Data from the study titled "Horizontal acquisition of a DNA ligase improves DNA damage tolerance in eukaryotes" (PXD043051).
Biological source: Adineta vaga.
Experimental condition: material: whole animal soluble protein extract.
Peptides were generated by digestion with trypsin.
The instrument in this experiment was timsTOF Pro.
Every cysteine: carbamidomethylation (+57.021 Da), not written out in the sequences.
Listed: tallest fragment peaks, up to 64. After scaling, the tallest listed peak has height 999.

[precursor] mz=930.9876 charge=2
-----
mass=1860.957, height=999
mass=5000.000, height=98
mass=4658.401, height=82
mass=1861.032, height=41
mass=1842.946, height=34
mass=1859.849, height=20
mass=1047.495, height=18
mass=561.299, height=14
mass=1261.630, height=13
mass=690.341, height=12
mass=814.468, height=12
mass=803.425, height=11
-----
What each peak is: 561.299 -> y5, 690.341 -> y6 +E, 803.425 -> y7 +L, 1047.495 -> y9 +DE, 1261.630 -> y11 +TL, 814.468 -> b7, 1860.957 -> parent
Peptide candidates:
1) TKLEQTLDELEGSLER - 0.45
2) TKLEQTLDEIEGSLER - 0.45